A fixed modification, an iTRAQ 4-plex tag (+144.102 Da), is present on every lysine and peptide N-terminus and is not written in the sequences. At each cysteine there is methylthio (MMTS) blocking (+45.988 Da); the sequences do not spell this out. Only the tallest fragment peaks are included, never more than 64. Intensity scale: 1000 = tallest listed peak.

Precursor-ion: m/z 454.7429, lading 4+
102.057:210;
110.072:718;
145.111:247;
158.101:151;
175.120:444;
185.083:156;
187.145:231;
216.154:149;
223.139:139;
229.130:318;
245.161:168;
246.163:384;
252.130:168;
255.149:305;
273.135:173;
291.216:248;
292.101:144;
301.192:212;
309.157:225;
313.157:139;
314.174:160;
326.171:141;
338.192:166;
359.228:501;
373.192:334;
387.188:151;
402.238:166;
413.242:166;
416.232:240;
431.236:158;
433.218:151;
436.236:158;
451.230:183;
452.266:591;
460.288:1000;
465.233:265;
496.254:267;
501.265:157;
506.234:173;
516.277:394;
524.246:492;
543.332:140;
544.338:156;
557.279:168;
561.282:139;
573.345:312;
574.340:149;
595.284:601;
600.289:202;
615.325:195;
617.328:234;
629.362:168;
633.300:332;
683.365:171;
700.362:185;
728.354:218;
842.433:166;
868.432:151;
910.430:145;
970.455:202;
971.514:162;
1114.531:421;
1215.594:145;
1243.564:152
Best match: GDGSRQPSANELTIAR - 99%
Modified residues: only the fixed ones
Elemental formula: C71[13C]3H126N25[15N]O27
Calculated monoisotopic mass: 1814.9357 Da
From protein: NAD(P)H dehydrogenase (quinone) (Lferr_0620, B5EMU4)
Location: 170-185
Protein's organism: Acidithiobacillus ferrooxidans
Neutral mass: 1814.942 Da
Residues the ladder does not order: G1-R5, A9-N10, T13-A15
Marked peaks: y1 at 175.120; y4 at 460.288; b5²⁺ at 309.157; b6²⁺ at 373.192; b7 at 842.433; b8²⁺ at 465.233; b10 at 1114.531; b11 at 1243.564; y2-NH3 at 229.130; b5-NH3 at 600.289; b6-NH3 at 728.354; imm E at 102.057; tag ion at 145.111

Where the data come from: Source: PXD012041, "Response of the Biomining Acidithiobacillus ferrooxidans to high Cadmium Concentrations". The origin of the sample is Acidithiobacillus ferrooxidans ATCC 53993. Cells washed, sonicated; proteins precipitated, reduced (TCEP), alkylated (MMTS), trypsin-digested, iTRAQ 4-plex labelled (114 control, 115 adapted 100 mM CdSO4, 116 75 mM CdSO4 shock), pooled; nanoLC C18 250 min gradient, TripleTOF 5600 IDA. The digestion used trypsin. The spectra were recorded on TripleTOF 5600.